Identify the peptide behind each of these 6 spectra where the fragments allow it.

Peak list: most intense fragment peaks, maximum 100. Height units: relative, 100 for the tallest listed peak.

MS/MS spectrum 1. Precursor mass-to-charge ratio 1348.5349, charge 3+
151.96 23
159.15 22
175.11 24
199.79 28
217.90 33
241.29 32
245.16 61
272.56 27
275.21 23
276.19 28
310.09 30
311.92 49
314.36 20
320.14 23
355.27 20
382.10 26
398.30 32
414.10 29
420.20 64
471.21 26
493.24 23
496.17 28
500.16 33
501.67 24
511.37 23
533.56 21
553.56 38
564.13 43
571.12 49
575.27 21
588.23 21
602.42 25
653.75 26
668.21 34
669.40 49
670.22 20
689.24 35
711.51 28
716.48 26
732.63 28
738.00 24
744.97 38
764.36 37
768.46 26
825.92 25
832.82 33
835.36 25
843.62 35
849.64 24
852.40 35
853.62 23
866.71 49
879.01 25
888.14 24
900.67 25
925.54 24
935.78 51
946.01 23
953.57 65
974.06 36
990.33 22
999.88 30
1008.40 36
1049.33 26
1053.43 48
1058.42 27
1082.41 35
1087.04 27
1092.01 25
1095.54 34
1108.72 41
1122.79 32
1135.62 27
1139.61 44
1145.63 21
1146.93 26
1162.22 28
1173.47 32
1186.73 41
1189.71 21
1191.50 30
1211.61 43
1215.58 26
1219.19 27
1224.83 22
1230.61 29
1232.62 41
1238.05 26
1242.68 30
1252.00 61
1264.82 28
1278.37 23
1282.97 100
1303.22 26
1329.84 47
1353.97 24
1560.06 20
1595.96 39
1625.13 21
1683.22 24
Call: not identified

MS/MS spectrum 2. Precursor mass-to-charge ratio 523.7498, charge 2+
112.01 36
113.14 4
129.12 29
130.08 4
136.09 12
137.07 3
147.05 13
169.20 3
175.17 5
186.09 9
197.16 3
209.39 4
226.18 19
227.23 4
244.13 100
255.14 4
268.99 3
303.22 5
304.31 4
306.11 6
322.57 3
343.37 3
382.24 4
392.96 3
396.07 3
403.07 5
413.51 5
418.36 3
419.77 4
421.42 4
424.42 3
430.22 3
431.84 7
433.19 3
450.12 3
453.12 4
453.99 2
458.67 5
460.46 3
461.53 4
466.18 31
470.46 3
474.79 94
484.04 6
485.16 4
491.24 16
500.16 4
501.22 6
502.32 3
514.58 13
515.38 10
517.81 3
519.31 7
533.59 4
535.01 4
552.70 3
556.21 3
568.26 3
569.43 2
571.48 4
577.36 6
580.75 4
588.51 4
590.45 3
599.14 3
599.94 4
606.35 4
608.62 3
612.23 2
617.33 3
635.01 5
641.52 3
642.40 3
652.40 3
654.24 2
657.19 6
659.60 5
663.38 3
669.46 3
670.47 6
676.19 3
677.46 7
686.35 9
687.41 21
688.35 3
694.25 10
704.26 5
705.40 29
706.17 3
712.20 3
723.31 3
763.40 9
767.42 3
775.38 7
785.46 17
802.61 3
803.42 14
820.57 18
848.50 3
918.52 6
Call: KGS[+79.9663]TYSVPK (0.90); else KGST[+79.9663]YSVPK (0.10)
These differ only in where the modification sits.
Modifications: phosphorylation on S3
Monoisotopic mass: 1045.4845 Da
Stretches of unproven order: K1-G2, T4-Y5
Annotated peaks (top candidate):
* 244.13 = y(2)+
* 474.79 = prec-H3PO4++
* 705.40 = b(7)-H3PO4+
* 129.12 = y(1)-H2O+
* 226.18 = y(2)-H2O+
* 820.57 = y(8)-H3PO4+
* 785.46 = b(7)-H2O+
* 803.42 = b(7)+
* 147.05 = y(1)+
* 514.58 = prec-H2O++
* 136.09 = imm. Y
* 694.25 = y(6)+
* 763.40 = y(7)-H3PO4+
* 186.09 = b(2)+
* 686.35 = b(6)-H2O+
* 519.31 = b(5)-H3PO4+
* 704.26 = b(6)+
* 255.14 = b(3)-H3PO4+
* 606.35 = b(6)-H3PO4+
* 430.22 = y(4)+
* 617.33 = b(5)+

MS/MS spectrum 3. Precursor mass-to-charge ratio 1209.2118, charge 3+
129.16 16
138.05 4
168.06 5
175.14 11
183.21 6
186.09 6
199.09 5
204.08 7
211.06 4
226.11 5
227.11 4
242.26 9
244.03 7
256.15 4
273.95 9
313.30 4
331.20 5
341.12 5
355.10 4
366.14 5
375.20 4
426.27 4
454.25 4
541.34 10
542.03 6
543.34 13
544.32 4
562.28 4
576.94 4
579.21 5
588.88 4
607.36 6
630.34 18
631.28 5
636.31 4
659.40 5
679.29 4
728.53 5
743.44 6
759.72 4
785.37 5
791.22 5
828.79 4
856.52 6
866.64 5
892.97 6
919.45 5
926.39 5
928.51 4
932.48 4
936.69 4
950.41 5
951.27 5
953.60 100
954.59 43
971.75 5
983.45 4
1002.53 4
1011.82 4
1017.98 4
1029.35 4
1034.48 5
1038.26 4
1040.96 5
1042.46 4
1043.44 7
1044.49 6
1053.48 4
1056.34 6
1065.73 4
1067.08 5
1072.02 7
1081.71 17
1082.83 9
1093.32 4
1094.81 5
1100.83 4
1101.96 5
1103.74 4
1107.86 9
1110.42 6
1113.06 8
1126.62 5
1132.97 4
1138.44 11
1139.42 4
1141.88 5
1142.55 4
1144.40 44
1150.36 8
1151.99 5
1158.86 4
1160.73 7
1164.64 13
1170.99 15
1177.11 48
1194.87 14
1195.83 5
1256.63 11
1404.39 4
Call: IS[+79.9663]ENYSDKS[+79.9663]DIENADESSSSILKPLISPAAER (0.45); else ISENYS[+79.9663]DKS[+79.9663]DIENADESSSSILKPLISPAAER (0.35)
These differ only in where the modification sits.
Annotated peaks (top candidate):
* 953.60 = y(9)+
* 954.59 = y(9)+ M+1
* 630.34 = y(6)+
* 1081.71 = y(10)+
* 1194.87 = y(11)+
* 543.34 = y(5)+
* 175.14 = y(1)+
* 1256.63 = y(24)-H3PO4++
* 541.34 = y(10)++
* 1082.83 = y(10)+ M+1
* 856.52 = y(8)+
* 743.44 = y(7)+
* 183.21 = b(2)-H3PO4+
* 1195.83 = y(11)+ M+1
* 631.28 = y(6)+ M+1
* 919.45 = b(8)-H3PO4+
* 426.27 = b(4)-H3PO4+
* 544.32 = y(5)+ M+1
* 375.20 = y(3)+

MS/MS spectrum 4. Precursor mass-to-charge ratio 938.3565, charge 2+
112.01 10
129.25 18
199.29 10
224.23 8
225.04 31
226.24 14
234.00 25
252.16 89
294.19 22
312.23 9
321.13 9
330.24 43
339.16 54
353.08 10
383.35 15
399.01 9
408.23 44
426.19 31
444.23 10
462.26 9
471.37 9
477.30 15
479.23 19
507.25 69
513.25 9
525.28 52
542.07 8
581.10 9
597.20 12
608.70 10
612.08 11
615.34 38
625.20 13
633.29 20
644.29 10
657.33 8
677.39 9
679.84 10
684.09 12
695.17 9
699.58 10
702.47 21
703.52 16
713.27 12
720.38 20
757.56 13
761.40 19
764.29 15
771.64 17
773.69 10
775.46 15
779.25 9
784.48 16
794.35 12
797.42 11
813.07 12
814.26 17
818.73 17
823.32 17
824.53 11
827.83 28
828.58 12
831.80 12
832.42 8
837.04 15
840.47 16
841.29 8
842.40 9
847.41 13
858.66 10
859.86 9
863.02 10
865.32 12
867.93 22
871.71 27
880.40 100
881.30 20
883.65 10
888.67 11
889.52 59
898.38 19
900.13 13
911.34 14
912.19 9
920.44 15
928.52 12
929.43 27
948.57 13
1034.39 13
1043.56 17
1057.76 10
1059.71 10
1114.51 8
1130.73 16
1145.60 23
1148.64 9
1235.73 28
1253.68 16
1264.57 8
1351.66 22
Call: GGHSSVSTESESSS[+79.9663]FHSS (0.80); else GGHSSVSTESESS[+79.9663]SFHSS (0.10)
These differ only in where the modification sits.
Annotated peaks (top candidate):
* 252.16 = b(3)+
* 507.25 = b(6)-H2O+
* 889.52 = prec-H3PO4++
* 339.16 = b(4)+
* 525.28 = b(6)+
* 408.23 = b(5)-H2O+
* 330.24 = y(3)+
* 426.19 = b(5)+
* 1145.60 = b(12)+
* 1351.66 = y(12)+
* 720.38 = y(7)-H3PO4+
* 633.29 = y(6)-H3PO4+
* 477.30 = y(4)+
* 837.04 = b(17)-H3PO4++
* 911.34 = b(10)-H2O+
* 1034.39 = y(9)+
* 713.27 = b(8)+ or y(6)-H2O+
* 813.07 = y(15)++
* 644.29 = y(5)+
* 912.19 = b(10)-H2O+ M+1
* 321.13 = b(4)-H2O+
* 842.40 = b(9)+
* 224.23 = a(3)+
* 1264.57 = y(11)+

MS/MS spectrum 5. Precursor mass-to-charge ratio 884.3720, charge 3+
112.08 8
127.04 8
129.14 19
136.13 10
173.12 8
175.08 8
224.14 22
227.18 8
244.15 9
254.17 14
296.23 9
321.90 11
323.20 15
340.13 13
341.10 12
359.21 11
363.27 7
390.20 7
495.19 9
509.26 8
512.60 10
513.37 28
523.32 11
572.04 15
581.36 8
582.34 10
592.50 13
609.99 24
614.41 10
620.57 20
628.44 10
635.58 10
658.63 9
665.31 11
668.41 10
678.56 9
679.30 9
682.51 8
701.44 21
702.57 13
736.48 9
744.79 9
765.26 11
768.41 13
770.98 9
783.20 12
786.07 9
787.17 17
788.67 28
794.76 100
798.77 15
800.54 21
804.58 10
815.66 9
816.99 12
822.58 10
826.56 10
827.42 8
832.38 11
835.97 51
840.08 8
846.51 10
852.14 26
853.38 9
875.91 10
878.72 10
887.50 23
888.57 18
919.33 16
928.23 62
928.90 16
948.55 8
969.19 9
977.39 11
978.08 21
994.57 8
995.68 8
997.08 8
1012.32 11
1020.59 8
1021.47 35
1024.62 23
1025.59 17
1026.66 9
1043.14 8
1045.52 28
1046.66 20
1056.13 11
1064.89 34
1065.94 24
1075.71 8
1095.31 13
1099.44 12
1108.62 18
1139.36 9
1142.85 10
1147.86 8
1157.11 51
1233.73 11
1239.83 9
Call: ATS[+79.9663]PSSSVSGDFDDGHHSVSTPGPSR (0.80); else ATSPS[+79.9663]SSVSGDFDDGHHSVSTPGPSR (0.10)
These differ only in where the modification sits.
Annotated peaks (top candidate):
* 794.76 = y(24)-H3PO4+++
* 928.23 = y(18)++
* 1064.89 = y(21)++
* 513.37 = y(5)+
* 852.14 = prec-H3PO4+++
* 609.99 = y(12)++
* 1024.62 = y(10)+
* 887.50 = y(9)+
* 800.54 = y(8)+
* 701.44 = y(7)+
* 1025.59 = y(10)+ M+1
* 340.13 = b(3)+
* 359.21 = y(3)+
* 668.41 = b(14)-H3PO4++
* 878.72 = prec-H2O+++
* 614.41 = y(6)+
* 175.08 = y(1)+
* 173.12 = b(2)+

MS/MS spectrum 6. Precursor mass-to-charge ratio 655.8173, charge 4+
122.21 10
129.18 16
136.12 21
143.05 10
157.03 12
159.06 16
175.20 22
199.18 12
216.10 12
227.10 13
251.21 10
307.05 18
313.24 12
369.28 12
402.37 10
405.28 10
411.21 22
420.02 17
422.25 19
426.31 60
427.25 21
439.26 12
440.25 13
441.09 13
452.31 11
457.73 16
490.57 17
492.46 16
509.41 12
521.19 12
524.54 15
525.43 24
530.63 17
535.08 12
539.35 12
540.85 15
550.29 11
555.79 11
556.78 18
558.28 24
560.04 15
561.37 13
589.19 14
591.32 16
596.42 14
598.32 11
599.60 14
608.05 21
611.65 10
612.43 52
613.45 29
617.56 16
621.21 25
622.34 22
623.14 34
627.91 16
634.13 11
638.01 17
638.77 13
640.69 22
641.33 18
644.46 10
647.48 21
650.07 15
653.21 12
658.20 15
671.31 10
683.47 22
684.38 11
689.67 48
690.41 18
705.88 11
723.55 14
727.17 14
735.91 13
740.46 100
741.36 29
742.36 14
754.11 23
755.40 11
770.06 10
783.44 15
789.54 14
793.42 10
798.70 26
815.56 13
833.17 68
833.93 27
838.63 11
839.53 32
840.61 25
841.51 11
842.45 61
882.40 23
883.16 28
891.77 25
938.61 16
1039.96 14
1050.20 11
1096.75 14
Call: SRS[+79.9663]PLDKDTYPPSASVVGASVGGHR (0.85); else S[+79.9663]RSPLDKDTYPPSASVVGASVGGHR (0.15)
These differ only in where the modification sits.
Modifications: phosphorylation on S3
Monoisotopic mass: 2619.2442 Da
Stretches of unproven order: S1-S3, P4-Y10, P11-A14, G23-H24
Annotated peaks (top candidate):
* 740.46 = y(8)+
* 833.17 = b(15)-H2O++
* 426.31 = y(4)+
* 612.43 = y(6)+
* 689.67 = y(15)++
* 839.53 = y(9)+
* 741.36 = y(8)+ M+1
* 798.70 = b(14)++
* 525.43 = y(5)+
* 411.21 = b(3)+
* 175.20 = y(1)+
* 683.47 = y(7)+
* 136.12 = imm. Y
* 427.25 = y(4)+ M+1
* 938.61 = y(10)+
* 1096.75 = y(12)+ or y(22)-H2O++
* 313.24 = b(3)-H3PO4+
* 369.28 = y(3)+
* 684.38 = y(7)+ M+1

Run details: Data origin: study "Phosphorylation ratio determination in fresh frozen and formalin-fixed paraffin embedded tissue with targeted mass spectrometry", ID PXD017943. Sample species: Homo sapiens. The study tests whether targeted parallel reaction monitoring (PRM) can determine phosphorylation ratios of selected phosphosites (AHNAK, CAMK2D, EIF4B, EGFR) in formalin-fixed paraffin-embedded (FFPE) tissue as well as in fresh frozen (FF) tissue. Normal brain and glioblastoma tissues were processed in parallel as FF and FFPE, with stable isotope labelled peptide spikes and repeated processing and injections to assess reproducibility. The data come from Orbitrap Fusion Lumos. Low-resolution MS/MS; allow 0.5 m/z on fragment masses.